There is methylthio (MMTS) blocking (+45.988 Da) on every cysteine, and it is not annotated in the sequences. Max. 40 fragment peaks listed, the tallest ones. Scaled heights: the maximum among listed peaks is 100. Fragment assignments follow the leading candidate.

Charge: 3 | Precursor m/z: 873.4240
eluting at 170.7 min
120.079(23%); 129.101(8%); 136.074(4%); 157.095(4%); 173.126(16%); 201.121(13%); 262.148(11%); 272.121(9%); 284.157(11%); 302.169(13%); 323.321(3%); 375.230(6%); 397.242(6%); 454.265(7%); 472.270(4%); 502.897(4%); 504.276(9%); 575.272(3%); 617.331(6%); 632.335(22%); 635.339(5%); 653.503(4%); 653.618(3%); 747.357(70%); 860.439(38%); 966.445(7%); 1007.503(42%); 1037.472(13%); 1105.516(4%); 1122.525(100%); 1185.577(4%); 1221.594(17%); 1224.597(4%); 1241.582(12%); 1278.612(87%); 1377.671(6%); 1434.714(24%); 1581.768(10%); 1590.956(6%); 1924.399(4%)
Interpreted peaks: 120.079: F immonium, 129.101: GV-CO internal, 136.074: Y immonium, 157.095: GV internal, 173.126: a2, 201.121: b2, 262.148: y2, 272.121: AEA internal, 284.157: b3-H2O, 302.169: b3, 375.230: y3, 397.242: b4-H2O, 454.265: b5-H2O, 472.270: b5, 504.276: y4, 617.331: b6-H2O, 632.335: y5, 635.339: b6, 747.357: y6, 860.439: y7, 966.445: b9, 1007.503: y8, 1037.472: b10, 1105.516: y9-NH3, 1122.525: y9, 1221.594: y10, 1241.582: b12, 1278.612: y11, 1377.671: y12, 1434.714: y13, 1581.768: y14
Candidate: SLTLGYMAEAFGVGVDFIDQELSR 99%
Modifications: none
Formula: C117H180N28O38S
Theoretical neutral mass: 2617.2734 Da
Precursor mass error: -8.9 ppm
Intensity explained: 95%
Backbone bonds with an ion: 18 of 23
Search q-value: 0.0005
Source protein: 26S proteasome non-ATPase regulatory subunit 6 (Psmd6, Q99JI4)
Precursor neutral mass: 2617.250 Da
Stretches of unproven order: S1-L2, L4-G5, M7-E9, S23-R24

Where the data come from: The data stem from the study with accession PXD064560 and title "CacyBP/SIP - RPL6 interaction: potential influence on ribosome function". Sample organism: Mus musculus. Recorded for this sample: strain: NB2a neuroblastoma cell line; material: cell lysate. The protein sample was treated with trypsin for digestion.